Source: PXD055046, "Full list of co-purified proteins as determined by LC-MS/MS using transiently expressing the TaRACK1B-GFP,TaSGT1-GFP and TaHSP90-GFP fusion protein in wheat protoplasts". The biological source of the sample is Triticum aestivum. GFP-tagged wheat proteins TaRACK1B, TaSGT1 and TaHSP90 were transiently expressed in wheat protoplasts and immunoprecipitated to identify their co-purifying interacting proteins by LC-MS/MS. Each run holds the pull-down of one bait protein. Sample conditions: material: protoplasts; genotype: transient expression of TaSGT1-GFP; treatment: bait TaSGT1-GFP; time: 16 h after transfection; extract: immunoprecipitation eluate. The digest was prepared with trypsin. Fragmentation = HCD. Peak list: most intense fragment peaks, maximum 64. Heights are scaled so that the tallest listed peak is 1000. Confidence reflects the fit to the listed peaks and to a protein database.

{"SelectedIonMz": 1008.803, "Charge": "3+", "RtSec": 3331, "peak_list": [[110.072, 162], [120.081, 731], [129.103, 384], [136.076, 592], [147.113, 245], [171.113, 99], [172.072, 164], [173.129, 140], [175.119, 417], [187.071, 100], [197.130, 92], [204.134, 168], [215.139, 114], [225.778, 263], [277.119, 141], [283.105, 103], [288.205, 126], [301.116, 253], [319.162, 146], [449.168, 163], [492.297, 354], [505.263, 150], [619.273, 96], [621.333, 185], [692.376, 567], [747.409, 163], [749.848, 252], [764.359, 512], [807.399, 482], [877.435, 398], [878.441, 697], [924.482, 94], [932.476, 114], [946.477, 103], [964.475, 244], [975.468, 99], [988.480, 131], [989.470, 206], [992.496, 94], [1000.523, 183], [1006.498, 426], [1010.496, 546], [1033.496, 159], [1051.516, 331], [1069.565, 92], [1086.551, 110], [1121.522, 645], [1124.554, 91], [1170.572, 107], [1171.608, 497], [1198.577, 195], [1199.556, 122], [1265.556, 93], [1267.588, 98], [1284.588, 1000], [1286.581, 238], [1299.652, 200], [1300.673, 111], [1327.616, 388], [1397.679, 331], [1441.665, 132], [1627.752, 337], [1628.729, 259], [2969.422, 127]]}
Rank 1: SLYREDISSFENGEIYDQADAEGFIR (99%)
Elemental formula: C132H194N34O48
Calculated monoisotopic mass: 3023.3785 Da
Explained intensity: 68%
Backbone bonds with an ion: 19 of 25
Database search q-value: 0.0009
Precursor neutral mass: 3023.387 Da
Interpreted peaks: [(120.081, "F immonium"), (136.076, "Y immonium"), (172.072, "NG internal"), (173.129, "a2"), (175.119, "y1"), (187.071, "GE internal"), (277.119, "FE internal"), (283.105, "ENG-H2O internal"), (288.205, "y2"), (301.116, "ENG internal"), (492.297, "y4"), (621.333, "y5"), (692.376, "y6"), (749.848, "b13²⁺"), (764.359, "b6"), (807.399, "y7"), (877.435, "b7"), (878.441, "y8"), (946.477, "b8-H2O"), (964.475, "b8"), (988.480, "y9-H2O"), (989.470, "y9-NH3"), (1006.498, "y9"), (1033.496, "b9-H2O"), (1051.516, "b9"), (1121.522, "y10"), (1198.577, "b10"), (1284.588, "y11"), (1286.581, "b23-H2O²⁺"), (1327.616, "b11"), (1397.679, "y12"), (1441.665, "b12"), (1627.752, "b14")]